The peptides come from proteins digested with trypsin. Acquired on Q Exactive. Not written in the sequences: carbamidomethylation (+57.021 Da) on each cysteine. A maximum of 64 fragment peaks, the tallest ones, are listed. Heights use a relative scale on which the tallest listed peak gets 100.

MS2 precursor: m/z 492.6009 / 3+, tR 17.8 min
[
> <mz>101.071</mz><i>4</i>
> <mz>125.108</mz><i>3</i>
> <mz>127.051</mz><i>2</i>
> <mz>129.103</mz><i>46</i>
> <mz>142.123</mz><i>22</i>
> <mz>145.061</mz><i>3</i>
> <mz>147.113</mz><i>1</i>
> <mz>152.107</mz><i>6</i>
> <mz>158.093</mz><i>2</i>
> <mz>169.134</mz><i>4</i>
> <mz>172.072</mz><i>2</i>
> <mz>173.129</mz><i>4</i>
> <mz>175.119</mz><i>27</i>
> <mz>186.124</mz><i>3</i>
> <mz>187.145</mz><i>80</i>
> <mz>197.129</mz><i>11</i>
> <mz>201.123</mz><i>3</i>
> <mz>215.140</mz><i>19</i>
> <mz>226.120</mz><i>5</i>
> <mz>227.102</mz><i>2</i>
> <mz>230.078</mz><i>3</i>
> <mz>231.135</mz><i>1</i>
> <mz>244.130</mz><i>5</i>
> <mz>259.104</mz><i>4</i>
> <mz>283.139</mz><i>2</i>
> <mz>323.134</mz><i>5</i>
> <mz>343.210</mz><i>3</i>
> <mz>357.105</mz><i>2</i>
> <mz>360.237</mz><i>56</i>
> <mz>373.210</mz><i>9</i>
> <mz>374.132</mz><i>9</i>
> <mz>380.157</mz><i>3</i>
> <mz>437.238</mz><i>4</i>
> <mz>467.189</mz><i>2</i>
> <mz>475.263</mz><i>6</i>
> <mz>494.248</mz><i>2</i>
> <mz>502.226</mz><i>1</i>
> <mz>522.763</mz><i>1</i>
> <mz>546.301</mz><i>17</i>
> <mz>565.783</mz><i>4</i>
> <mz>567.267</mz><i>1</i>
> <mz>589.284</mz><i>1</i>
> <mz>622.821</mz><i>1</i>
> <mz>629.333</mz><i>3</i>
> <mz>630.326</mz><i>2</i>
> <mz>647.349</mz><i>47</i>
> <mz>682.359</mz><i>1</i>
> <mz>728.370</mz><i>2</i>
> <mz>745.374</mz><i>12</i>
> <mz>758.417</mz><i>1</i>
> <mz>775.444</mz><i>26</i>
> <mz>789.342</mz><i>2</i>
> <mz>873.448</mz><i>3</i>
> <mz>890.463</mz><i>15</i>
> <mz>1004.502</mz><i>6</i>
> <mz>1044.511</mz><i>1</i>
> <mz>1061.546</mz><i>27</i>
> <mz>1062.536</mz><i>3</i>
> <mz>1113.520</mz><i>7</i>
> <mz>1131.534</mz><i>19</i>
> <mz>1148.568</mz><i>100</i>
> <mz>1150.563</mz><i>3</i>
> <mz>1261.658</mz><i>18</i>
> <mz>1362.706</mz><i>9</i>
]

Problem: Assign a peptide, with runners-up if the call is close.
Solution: ITISGNDKTADGKR (prob. 0.99)

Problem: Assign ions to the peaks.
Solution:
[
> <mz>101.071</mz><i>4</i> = ?
> <mz>125.108</mz><i>3</i> = ?
> <mz>127.051</mz><i>2</i> = internal-SG-H2O
> <mz>129.103</mz><i>46</i> = ?
> <mz>142.123</mz><i>22</i> = ?
> <mz>145.061</mz><i>3</i> = internal-SG
> <mz>147.113</mz><i>1</i> = ?
> <mz>152.107</mz><i>6</i> = ?
> <mz>158.093</mz><i>2</i> = y1-NH3
> <mz>169.134</mz><i>4</i> = ?
> <mz>172.072</mz><i>2</i> = internal-GN
> <mz>173.129</mz><i>4</i> = internal-IS-CO
> <mz>175.119</mz><i>27</i> = y1
> <mz>186.124</mz><i>3</i> = internal-GK
> <mz>187.145</mz><i>80</i> = a2
> <mz>197.129</mz><i>11</i> = b2-H2O
> <mz>201.123</mz><i>3</i> = internal-IS
> <mz>215.140</mz><i>19</i> = b2
> <mz>226.120</mz><i>5</i> = ?
> <mz>227.102</mz><i>2</i> = ?
> <mz>230.078</mz><i>3</i> = internal-ND
> <mz>231.135</mz><i>1</i> = ?
> <mz>244.130</mz><i>5</i> = internal-DK
> <mz>259.104</mz><i>4</i> = internal-SGN
> <mz>283.139</mz><i>2</i> = ?
> <mz>323.134</mz><i>5</i> = ?
> <mz>343.210</mz><i>3</i> = y3-NH3
> <mz>357.105</mz><i>2</i> = ?
> <mz>360.237</mz><i>56</i> = y3
> <mz>373.210</mz><i>9</i> = ?
> <mz>374.132</mz><i>9</i> = internal-SGND
> <mz>380.157</mz><i>3</i> = ?
> <mz>437.238</mz><i>4</i> = ?
> <mz>467.189</mz><i>2</i> = ?
> <mz>475.263</mz><i>6</i> = y4
> <mz>494.248</mz><i>2</i> = y9-NH3++
> <mz>502.226</mz><i>1</i> = ?
> <mz>522.763</mz><i>1</i> = y10-NH3++
> <mz>546.301</mz><i>17</i> = y5
> <mz>565.783</mz><i>4</i> = y11-H2O++
> <mz>567.267</mz><i>1</i> = ?
> <mz>589.284</mz><i>1</i> = ?
> <mz>622.821</mz><i>1</i> = y12-NH3++
> <mz>629.333</mz><i>3</i> = y6-H2O
> <mz>630.326</mz><i>2</i> = y6-NH3
> <mz>647.349</mz><i>47</i> = y6
> <mz>682.359</mz><i>1</i> = ?
> <mz>728.370</mz><i>2</i> = ?
> <mz>745.374</mz><i>12</i> = ?
> <mz>758.417</mz><i>1</i> = y7-NH3
> <mz>775.444</mz><i>26</i> = y7
> <mz>789.342</mz><i>2</i> = ?
> <mz>873.448</mz><i>3</i> = y8-NH3
> <mz>890.463</mz><i>15</i> = ?
> <mz>1004.502</mz><i>6</i> = ?
> <mz>1044.511</mz><i>1</i> = y10-NH3
> <mz>1061.546</mz><i>27</i> = y10
> <mz>1062.536</mz><i>3</i> = ?
> <mz>1113.520</mz><i>7</i> = ?
> <mz>1131.534</mz><i>19</i> = y11-NH3
> <mz>1148.568</mz><i>100</i> = y11
> <mz>1150.563</mz><i>3</i> = ?
> <mz>1261.658</mz><i>18</i> = y12
> <mz>1362.706</mz><i>9</i> = y13
]

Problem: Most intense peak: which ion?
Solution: You are looking at y11 at m/z 1148.568, which corresponds to the last 11 residues (SGNDKTADGKR), charge 1+.

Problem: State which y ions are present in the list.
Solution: y1, y3, y4, y5, y6, y7, y10, y11, y12 and y13.